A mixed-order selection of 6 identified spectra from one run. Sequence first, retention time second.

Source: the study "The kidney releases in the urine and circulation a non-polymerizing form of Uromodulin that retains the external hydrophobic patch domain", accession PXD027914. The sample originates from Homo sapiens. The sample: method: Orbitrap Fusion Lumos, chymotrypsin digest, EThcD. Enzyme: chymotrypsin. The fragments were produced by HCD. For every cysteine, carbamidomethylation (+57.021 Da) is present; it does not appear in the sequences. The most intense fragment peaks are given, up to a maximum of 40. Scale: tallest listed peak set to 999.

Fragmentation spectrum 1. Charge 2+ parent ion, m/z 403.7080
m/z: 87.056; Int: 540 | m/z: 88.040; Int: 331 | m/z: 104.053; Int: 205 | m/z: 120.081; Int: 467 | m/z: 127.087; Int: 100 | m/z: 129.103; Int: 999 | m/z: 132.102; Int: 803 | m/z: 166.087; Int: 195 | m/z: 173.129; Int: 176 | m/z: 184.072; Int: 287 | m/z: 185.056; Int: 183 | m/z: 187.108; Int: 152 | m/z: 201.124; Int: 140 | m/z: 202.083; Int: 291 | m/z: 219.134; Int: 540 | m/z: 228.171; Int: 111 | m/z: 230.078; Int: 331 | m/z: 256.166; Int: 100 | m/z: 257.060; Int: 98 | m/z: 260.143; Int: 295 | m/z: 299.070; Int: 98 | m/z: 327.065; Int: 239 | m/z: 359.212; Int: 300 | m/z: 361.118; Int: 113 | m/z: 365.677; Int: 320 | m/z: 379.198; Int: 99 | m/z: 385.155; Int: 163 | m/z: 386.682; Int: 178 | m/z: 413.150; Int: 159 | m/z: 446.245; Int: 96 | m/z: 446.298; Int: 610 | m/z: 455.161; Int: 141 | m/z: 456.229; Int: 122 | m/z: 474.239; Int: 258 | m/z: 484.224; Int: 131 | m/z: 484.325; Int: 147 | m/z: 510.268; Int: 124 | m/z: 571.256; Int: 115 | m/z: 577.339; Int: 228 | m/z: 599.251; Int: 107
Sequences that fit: {"NDMKVSL": "95%"}
Peaks accounted for:
m/z: 87.056; Int: 540 [a1+] | m/z: 88.040; Int: 331 [imm(D)] | m/z: 104.053; Int: 205 [imm(M)] | m/z: 120.081; Int: 467 [?] | m/z: 127.087; Int: 100 [?] | m/z: 129.103; Int: 999 [?] | m/z: 132.102; Int: 803 [y1+] | m/z: 166.087; Int: 195 [?] | m/z: 173.129; Int: 176 [?] | m/z: 184.072; Int: 287 [?] | m/z: 185.056; Int: 183 [?] | m/z: 187.108; Int: 152 [?] | m/z: 201.124; Int: 140 [y2-H2O+] | m/z: 202.083; Int: 291 [a2+] | m/z: 219.134; Int: 540 [y2+] | m/z: 228.171; Int: 111 [?] | m/z: 230.078; Int: 331 [b2+] | m/z: 256.166; Int: 100 [?] | m/z: 257.060; Int: 98 [?] | m/z: 260.143; Int: 295 [?] | m/z: 299.070; Int: 98 [?] | m/z: 327.065; Int: 239 [?] | m/z: 359.212; Int: 300 [internal MKV] | m/z: 361.118; Int: 113 [b3+] | m/z: 365.677; Int: 320 [?] | m/z: 379.198; Int: 99 [?] | m/z: 385.155; Int: 163 [?] | m/z: 386.682; Int: 178 [?] | m/z: 413.150; Int: 159 [?] | m/z: 446.245; Int: 96 [internal MKVS] | m/z: 446.298; Int: 610 [y4+] | m/z: 455.161; Int: 141 [?] | m/z: 456.229; Int: 122 [?] | m/z: 474.239; Int: 258 [internal DMKV] | m/z: 484.224; Int: 131 [?] | m/z: 484.325; Int: 147 [?] | m/z: 510.268; Int: 124 [?] | m/z: 571.256; Int: 115 [b5-NH3+] | m/z: 577.339; Int: 228 [y5+] | m/z: 599.251; Int: 107 [?]
RT (min): 29.6

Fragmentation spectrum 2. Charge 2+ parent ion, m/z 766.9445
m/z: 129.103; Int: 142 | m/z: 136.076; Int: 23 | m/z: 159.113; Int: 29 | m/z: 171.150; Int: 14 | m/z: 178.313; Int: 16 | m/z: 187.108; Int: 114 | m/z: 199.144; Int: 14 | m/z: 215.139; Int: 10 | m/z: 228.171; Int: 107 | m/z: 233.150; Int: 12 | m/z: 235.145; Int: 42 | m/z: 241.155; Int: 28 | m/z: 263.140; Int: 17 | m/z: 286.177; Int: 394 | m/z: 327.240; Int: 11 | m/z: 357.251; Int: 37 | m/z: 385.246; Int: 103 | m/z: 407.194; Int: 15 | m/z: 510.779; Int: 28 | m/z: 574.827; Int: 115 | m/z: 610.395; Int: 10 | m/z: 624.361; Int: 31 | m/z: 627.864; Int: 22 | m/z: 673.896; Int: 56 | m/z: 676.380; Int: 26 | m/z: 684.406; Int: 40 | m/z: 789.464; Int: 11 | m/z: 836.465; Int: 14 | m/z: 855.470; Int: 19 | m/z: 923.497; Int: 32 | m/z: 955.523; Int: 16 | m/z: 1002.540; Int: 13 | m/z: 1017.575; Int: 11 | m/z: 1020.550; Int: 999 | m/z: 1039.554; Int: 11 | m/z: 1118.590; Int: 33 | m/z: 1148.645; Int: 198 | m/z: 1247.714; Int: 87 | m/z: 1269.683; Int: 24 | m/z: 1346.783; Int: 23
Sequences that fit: {"SVVVKPSSTRGGVLF": "99%"}
Peaks accounted for:
m/z: 129.103; Int: 142 [?] | m/z: 136.076; Int: 23 [?] | m/z: 159.113; Int: 29 [a2+] | m/z: 171.150; Int: 14 [internal VV-CO] | m/z: 178.313; Int: 16 [?] | m/z: 187.108; Int: 114 [b2+] | m/z: 199.144; Int: 14 [internal VV] | m/z: 215.139; Int: 10 [?] | m/z: 228.171; Int: 107 [internal VK] | m/z: 233.150; Int: 12 [?] | m/z: 235.145; Int: 42 [?] | m/z: 241.155; Int: 28 [?] | m/z: 263.140; Int: 17 [?] | m/z: 286.177; Int: 394 [b3+] | m/z: 327.240; Int: 11 [internal VVK] | m/z: 357.251; Int: 37 [a4+] | m/z: 385.246; Int: 103 [b4+] | m/z: 407.194; Int: 15 [?] | m/z: 510.779; Int: 28 [y10++] | m/z: 574.827; Int: 115 [y11++] | m/z: 610.395; Int: 10 [b6+] | m/z: 624.361; Int: 31 [y12++] | m/z: 627.864; Int: 22 [b13++] | m/z: 673.896; Int: 56 [y13++] | m/z: 676.380; Int: 26 [?] | m/z: 684.406; Int: 40 [b14++] | m/z: 789.464; Int: 11 [?] | m/z: 836.465; Int: 14 [y8+] | m/z: 855.470; Int: 19 [?] | m/z: 923.497; Int: 32 [y9+] | m/z: 955.523; Int: 16 [?] | m/z: 1002.540; Int: 13 [y10-H2O+] | m/z: 1017.575; Int: 11 [?] | m/z: 1020.550; Int: 999 [y10+] | m/z: 1039.554; Int: 11 [?] | m/z: 1118.590; Int: 33 [?] | m/z: 1148.645; Int: 198 [y11+] | m/z: 1247.714; Int: 87 [y12+] | m/z: 1269.683; Int: 24 [?] | m/z: 1346.783; Int: 23 [y13+]
RT (min): 48.4

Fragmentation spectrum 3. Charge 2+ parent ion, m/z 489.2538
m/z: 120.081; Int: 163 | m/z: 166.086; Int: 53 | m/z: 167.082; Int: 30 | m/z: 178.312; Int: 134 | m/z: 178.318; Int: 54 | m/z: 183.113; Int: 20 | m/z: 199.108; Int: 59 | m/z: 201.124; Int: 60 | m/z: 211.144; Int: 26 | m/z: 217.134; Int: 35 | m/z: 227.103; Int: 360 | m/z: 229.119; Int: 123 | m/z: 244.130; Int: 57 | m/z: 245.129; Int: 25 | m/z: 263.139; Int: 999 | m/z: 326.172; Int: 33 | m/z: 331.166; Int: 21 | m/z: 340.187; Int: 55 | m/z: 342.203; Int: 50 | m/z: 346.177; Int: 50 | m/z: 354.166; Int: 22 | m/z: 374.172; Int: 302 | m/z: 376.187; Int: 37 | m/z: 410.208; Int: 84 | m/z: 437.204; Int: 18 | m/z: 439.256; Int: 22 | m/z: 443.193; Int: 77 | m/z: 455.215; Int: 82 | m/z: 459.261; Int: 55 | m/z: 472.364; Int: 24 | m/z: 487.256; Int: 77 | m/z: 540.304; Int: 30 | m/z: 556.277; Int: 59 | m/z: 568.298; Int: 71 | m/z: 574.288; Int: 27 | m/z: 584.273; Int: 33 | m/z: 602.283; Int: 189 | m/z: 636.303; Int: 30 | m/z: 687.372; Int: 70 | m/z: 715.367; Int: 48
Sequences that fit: {"IDLPEFPF": "99%"}
Peaks accounted for:
m/z: 120.081; Int: 163 [imm(F)] | m/z: 166.086; Int: 53 [y1+] | m/z: 167.082; Int: 30 [?] | m/z: 178.312; Int: 134 [?] | m/z: 178.318; Int: 54 [?] | m/z: 183.113; Int: 20 [?] | m/z: 199.108; Int: 59 [internal PE-CO] | m/z: 201.124; Int: 60 [a2+] | m/z: 211.144; Int: 26 [internal LP] | m/z: 217.134; Int: 35 [?] | m/z: 227.103; Int: 360 [internal PE] | m/z: 229.119; Int: 123 [b2+] | m/z: 244.130; Int: 57 [?] | m/z: 245.129; Int: 25 [y2-H2O+] | m/z: 263.139; Int: 999 [y2+] | m/z: 326.172; Int: 33 [internal DLP] | m/z: 331.166; Int: 21 [?] | m/z: 340.187; Int: 55 [internal LPE] | m/z: 342.203; Int: 50 [b3+] | m/z: 346.177; Int: 50 [?] | m/z: 354.166; Int: 22 [?] | m/z: 374.172; Int: 302 [internal PEF] | m/z: 376.187; Int: 37 [?] | m/z: 410.208; Int: 84 [y3+] | m/z: 437.204; Int: 18 [?] | m/z: 439.256; Int: 22 [b4+] | m/z: 443.193; Int: 77 [?] | m/z: 455.215; Int: 82 [internal DLPE] | m/z: 459.261; Int: 55 [?] | m/z: 472.364; Int: 24 [?] | m/z: 487.256; Int: 77 [internal LPEF] | m/z: 540.304; Int: 30 [a5+] | m/z: 556.277; Int: 59 [?] | m/z: 568.298; Int: 71 [b5+] | m/z: 574.288; Int: 27 [?] | m/z: 584.273; Int: 33 [?] | m/z: 602.283; Int: 189 [?] | m/z: 636.303; Int: 30 [y5+] | m/z: 687.372; Int: 70 [a6+] | m/z: 715.367; Int: 48 [b6+]
RT (min): 156.4

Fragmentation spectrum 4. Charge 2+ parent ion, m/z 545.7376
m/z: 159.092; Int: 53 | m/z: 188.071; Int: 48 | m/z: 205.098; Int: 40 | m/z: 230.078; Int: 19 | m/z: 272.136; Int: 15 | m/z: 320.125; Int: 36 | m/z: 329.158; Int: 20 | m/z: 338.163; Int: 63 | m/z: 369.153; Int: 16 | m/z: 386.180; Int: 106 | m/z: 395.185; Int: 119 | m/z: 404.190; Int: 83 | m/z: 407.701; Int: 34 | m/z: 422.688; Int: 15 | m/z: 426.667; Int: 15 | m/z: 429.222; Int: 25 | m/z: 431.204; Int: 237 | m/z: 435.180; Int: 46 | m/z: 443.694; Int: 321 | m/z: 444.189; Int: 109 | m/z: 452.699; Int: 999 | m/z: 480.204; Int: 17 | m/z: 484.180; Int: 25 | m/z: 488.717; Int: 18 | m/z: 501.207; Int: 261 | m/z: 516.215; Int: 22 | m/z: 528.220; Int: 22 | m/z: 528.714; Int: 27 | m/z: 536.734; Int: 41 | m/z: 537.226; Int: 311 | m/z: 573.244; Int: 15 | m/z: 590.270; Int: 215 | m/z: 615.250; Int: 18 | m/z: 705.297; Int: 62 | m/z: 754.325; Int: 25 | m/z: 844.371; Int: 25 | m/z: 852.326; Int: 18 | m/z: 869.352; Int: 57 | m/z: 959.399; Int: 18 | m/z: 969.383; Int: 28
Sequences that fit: {"NDRDNRDW": "99%"}
Peaks accounted for:
m/z: 159.092; Int: 53 [imm(W)] | m/z: 188.071; Int: 48 [?] | m/z: 205.098; Int: 40 [y1+] | m/z: 230.078; Int: 19 [b2+] | m/z: 272.136; Int: 15 [internal DR] | m/z: 320.125; Int: 36 [y2+] | m/z: 329.158; Int: 20 [?] | m/z: 338.163; Int: 63 [?] | m/z: 369.153; Int: 16 [b3-NH3+] | m/z: 386.180; Int: 106 [b3+] | m/z: 395.185; Int: 119 [?] | m/z: 404.190; Int: 83 [?] | m/z: 407.701; Int: 34 [?] | m/z: 422.688; Int: 15 [y6-NH3++] | m/z: 426.667; Int: 15 [?] | m/z: 429.222; Int: 25 [?] | m/z: 431.204; Int: 237 [y6++] | m/z: 435.180; Int: 46 [b7-NH3++] | m/z: 443.694; Int: 321 [b7++] | m/z: 444.189; Int: 109 [?] | m/z: 452.699; Int: 999 [?] | m/z: 480.204; Int: 17 [y7-NH3++] | m/z: 484.180; Int: 25 [b4-NH3+] | m/z: 488.717; Int: 18 [y7++] | m/z: 501.207; Int: 261 [b4+] | m/z: 516.215; Int: 22 [?] | m/z: 528.220; Int: 22 [?] | m/z: 528.714; Int: 27 [?] | m/z: 536.734; Int: 41 [parent-H2O++] | m/z: 537.226; Int: 311 [parent-NH3++] | m/z: 573.244; Int: 15 [y4-NH3+] | m/z: 590.270; Int: 215 [y4+] | m/z: 615.250; Int: 18 [b5+] | m/z: 705.297; Int: 62 [y5+] | m/z: 754.325; Int: 25 [b6-NH3+] | m/z: 844.371; Int: 25 [y6-NH3+] | m/z: 852.326; Int: 18 [?] | m/z: 869.352; Int: 57 [b7-NH3+] | m/z: 959.399; Int: 18 [y7-NH3+] | m/z: 969.383; Int: 28 [?]
RT (min): 8.8

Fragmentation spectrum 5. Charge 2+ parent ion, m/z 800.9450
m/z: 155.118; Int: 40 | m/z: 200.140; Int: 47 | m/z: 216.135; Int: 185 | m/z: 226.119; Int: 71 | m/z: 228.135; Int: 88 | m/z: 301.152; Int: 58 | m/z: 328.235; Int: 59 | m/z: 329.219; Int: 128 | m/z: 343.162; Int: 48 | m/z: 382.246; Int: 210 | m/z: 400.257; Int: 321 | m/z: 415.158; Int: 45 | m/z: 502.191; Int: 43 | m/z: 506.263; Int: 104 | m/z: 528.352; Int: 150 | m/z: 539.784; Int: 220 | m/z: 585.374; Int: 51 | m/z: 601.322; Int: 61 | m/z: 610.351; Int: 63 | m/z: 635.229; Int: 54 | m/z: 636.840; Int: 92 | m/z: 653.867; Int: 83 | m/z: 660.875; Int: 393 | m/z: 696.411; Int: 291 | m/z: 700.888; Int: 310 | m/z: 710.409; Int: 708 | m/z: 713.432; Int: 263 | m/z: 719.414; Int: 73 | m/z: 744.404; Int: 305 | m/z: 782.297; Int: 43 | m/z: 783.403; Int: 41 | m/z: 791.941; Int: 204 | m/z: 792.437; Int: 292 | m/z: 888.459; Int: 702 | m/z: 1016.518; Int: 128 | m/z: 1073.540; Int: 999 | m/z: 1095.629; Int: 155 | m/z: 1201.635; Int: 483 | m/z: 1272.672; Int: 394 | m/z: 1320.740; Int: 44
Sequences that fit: {"ISKAKGQPREPQVY": "99%"}
Peaks accounted for:
m/z: 155.118; Int: 40 [?] | m/z: 200.140; Int: 47 [internal KA] | m/z: 216.135; Int: 185 [internal SK] | m/z: 226.119; Int: 71 [internal QP] | m/z: 228.135; Int: 88 [internal QV] | m/z: 301.152; Int: 58 [?] | m/z: 328.235; Int: 59 [internal KAK] | m/z: 329.219; Int: 128 [b3+] | m/z: 343.162; Int: 48 [?] | m/z: 382.246; Int: 210 [b4-H2O+] | m/z: 400.257; Int: 321 [b4+] | m/z: 415.158; Int: 45 [?] | m/z: 502.191; Int: 43 [?] | m/z: 506.263; Int: 104 [y4+] | m/z: 528.352; Int: 150 [b5+] | m/z: 539.784; Int: 220 [?] | m/z: 585.374; Int: 51 [b6+] | m/z: 601.322; Int: 61 [y10++] | m/z: 610.351; Int: 63 [?] | m/z: 635.229; Int: 54 [?] | m/z: 636.840; Int: 92 [y11++] | m/z: 653.867; Int: 83 [?] | m/z: 660.875; Int: 393 [b12++] | m/z: 696.411; Int: 291 [b7-NH3+] | m/z: 700.888; Int: 310 [y12++] | m/z: 710.409; Int: 708 [b13++] | m/z: 713.432; Int: 263 [b7+] | m/z: 719.414; Int: 73 [?] | m/z: 744.404; Int: 305 [y13++] | m/z: 782.297; Int: 43 [?] | m/z: 783.403; Int: 41 [?] | m/z: 791.941; Int: 204 [parent-H2O++] | m/z: 792.437; Int: 292 [parent-NH3++] | m/z: 888.459; Int: 702 [y7+] | m/z: 1016.518; Int: 128 [y8+] | m/z: 1073.540; Int: 999 [y9+] | m/z: 1095.629; Int: 155 [b10+] | m/z: 1201.635; Int: 483 [y10+] | m/z: 1272.672; Int: 394 [y11+] | m/z: 1320.740; Int: 44 [b12+]
RT (min): 11.4

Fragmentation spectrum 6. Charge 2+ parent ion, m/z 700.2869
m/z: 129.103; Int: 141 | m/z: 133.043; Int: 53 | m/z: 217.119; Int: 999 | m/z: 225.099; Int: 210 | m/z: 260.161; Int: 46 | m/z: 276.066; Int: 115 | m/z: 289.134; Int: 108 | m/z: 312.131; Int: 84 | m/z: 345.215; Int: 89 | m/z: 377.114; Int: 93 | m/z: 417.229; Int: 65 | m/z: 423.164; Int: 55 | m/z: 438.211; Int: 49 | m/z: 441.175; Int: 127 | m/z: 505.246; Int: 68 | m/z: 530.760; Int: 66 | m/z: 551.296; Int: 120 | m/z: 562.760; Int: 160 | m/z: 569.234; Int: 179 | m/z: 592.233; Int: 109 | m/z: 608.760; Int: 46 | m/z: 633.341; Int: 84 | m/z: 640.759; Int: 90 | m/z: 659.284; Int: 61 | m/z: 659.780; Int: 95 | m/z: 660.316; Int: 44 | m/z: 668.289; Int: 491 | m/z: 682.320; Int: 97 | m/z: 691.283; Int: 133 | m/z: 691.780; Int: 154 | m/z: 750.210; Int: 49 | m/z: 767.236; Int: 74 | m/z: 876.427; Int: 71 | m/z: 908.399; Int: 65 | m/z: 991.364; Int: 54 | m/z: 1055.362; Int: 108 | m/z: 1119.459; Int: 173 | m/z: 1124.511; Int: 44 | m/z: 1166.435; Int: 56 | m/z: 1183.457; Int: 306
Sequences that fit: {"CDTM[Oxidation]NEKCKPT": "99%"}
Peaks accounted for:
m/z: 129.103; Int: 141 [?] | m/z: 133.043; Int: 53 [a1+] | m/z: 217.119; Int: 999 [y2+] | m/z: 225.099; Int: 210 [?] | m/z: 260.161; Int: 46 [?] | m/z: 276.066; Int: 115 [b2+] | m/z: 289.134; Int: 108 [internal KC] | m/z: 312.131; Int: 84 [?] | m/z: 345.215; Int: 89 [y3+] | m/z: 377.114; Int: 93 [b3+] | m/z: 417.229; Int: 65 [internal KCK] | m/z: 423.164; Int: 55 [?] | m/z: 438.211; Int: 49 [?] | m/z: 441.175; Int: 127 [?] | m/z: 505.246; Int: 68 [y4+] | m/z: 530.760; Int: 66 [y9-CH4SO++] | m/z: 551.296; Int: 120 [?] | m/z: 562.760; Int: 160 [y9++] | m/z: 569.234; Int: 179 [?] | m/z: 592.233; Int: 109 [b9++] | m/z: 608.760; Int: 46 [?] | m/z: 633.341; Int: 84 [y5+] | m/z: 640.759; Int: 90 [b10++] | m/z: 659.284; Int: 61 [?] | m/z: 659.780; Int: 95 [?] | m/z: 660.316; Int: 44 [?] | m/z: 668.289; Int: 491 [parent-CH4SO++] | m/z: 682.320; Int: 97 [?] | m/z: 691.283; Int: 133 [parent-H2O++] | m/z: 691.780; Int: 154 [parent-NH3++] | m/z: 750.210; Int: 49 [b6-NH3+] | m/z: 767.236; Int: 74 [b6+] | m/z: 876.427; Int: 71 [y7+] | m/z: 908.399; Int: 65 [?] | m/z: 991.364; Int: 54 [b8-CH4SO+] | m/z: 1055.362; Int: 108 [b8+] | m/z: 1119.459; Int: 173 [b9-CH4SO+] | m/z: 1124.511; Int: 44 [y9+] | m/z: 1166.435; Int: 56 [b9-NH3+] | m/z: 1183.457; Int: 306 [b9+]
RT (min): 3.5